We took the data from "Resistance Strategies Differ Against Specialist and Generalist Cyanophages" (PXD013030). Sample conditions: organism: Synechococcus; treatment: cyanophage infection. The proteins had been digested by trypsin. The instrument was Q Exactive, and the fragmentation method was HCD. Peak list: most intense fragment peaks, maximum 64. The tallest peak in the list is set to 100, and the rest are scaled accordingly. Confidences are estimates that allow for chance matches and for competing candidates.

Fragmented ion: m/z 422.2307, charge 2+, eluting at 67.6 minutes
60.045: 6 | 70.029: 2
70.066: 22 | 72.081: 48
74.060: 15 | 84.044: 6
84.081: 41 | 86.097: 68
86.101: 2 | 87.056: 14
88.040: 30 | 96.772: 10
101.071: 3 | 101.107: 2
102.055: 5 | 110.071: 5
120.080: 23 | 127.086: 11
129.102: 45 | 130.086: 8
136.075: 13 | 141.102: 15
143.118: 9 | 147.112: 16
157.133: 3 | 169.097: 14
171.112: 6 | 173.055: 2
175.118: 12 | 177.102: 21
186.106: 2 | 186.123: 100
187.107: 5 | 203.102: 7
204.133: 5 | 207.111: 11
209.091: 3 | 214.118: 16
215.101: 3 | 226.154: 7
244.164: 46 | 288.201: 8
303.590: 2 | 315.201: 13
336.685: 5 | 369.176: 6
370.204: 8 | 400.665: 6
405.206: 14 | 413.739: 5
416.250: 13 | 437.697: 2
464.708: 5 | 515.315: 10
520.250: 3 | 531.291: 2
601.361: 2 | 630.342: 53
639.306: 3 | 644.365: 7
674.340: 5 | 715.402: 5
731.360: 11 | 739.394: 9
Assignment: NVDVTAPK
Posterior probability: 0.99
Modifications: none
Formula: C36H62N10O13
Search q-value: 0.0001
Precursor neutral mass: 842.447 Da
Residues whose order the peaks leave open: N1-V2
Matched peaks:
60.045: 6 [unknown] | 70.029: 2 [unknown]
70.066: 22 [immonium P] | 72.081: 48 [immonium V]
74.060: 15 [immonium T] | 84.044: 6 [unknown]
84.081: 41 [immonium K-NH3] | 86.097: 68 [unknown]
86.101: 2 [unknown] | 87.056: 14 [a1]
88.040: 30 [immonium D] | 96.772: 10 [unknown]
101.071: 3 [unknown] | 101.107: 2 [immonium K]
102.055: 5 [unknown] | 110.071: 5 [unknown]
120.080: 23 [unknown] | 127.086: 11 [unknown]
129.102: 45 [y1-H2O] | 130.086: 8 [y1-NH3]
136.075: 13 [unknown] | 141.102: 15 [internal-AP-CO]
143.118: 9 [unknown] | 147.112: 16 [y1]
157.133: 3 [unknown] | 169.097: 14 [internal-AP]
171.112: 6 [unknown] | 173.055: 2 [unknown]
175.118: 12 [unknown] | 177.102: 21 [unknown]
186.106: 2 [unknown] | 186.123: 100 [a2]
187.107: 5 [internal-VD-CO] | 203.102: 7 [unknown]
204.133: 5 [unknown] | 207.111: 11 [unknown]
209.091: 3 [unknown] | 214.118: 16 [b2]
215.101: 3 [internal-VD] | 226.154: 7 [y2-H2O]
244.164: 46 [y2] | 288.201: 8 [unknown]
303.590: 2 [unknown] | 315.201: 13 [y3]
336.685: 5 [unknown] | 369.176: 6 [unknown]
370.204: 8 [unknown] | 400.665: 6 [unknown]
405.206: 14 [unknown] | 413.739: 5 [unknown]
416.250: 13 [y4] | 437.697: 2 [unknown]
464.708: 5 [unknown] | 515.315: 10 [y5]
520.250: 3 [unknown] | 531.291: 2 [unknown]
601.361: 2 [unknown] | 630.342: 53 [y6]
639.306: 3 [unknown] | 644.365: 7 [unknown]
674.340: 5 [unknown] | 715.402: 5 [unknown]
731.360: 11 [unknown] | 739.394: 9 [unknown]